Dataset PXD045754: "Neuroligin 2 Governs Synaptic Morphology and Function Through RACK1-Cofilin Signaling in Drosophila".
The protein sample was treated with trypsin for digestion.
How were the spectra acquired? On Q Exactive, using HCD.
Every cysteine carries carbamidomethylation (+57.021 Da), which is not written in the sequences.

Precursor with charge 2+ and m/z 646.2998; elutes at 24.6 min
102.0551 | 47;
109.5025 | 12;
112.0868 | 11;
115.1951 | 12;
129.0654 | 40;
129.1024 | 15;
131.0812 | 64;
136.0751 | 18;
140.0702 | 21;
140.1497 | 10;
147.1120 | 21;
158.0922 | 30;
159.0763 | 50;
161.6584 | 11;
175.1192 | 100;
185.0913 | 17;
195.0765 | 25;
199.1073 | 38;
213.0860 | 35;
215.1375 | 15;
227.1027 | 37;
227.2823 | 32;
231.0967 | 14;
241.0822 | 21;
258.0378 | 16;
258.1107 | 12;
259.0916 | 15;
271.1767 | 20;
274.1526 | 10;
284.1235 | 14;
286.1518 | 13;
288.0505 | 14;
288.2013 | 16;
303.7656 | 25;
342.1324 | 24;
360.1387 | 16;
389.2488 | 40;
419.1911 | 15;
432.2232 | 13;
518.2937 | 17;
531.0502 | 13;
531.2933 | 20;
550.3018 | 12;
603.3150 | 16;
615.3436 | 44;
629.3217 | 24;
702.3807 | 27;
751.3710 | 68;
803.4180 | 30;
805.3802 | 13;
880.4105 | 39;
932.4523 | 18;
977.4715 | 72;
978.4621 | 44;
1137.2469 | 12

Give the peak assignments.
175.1192 -> y1 +R; 288.2013 -> y2 +L; 389.2488 -> y3 +T; 518.2937 -> y4 +E; 615.3436 -> y5 +P; 702.3807 -> y6 +S; 803.4180 -> y7 +T; 932.4523 -> y8 +E; 231.0967 -> b2 +ET; 360.1387 -> b3 +E; 158.0922 -> y1-NH3; 271.1767 -> y2-NH3; 213.0860 -> b2-H2O; 342.1324 -> b3-H2O; 102.0551 -> a1; 112.0868 -> immonium R-NH3

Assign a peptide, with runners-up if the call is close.
ETEETSPETLR (fairly high, 90%)

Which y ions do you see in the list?
y1, y2, y3, y4, y5, y6, y7 and y8.

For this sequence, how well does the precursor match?
By calculation the m/z is 646.3042, which means an error of -6.9 ppm.

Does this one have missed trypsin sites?
Missed sites: 0.

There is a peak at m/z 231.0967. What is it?
The ion observed at m/z 231.0967 is b2. It represents the first 2 residues (ET), charge 1+.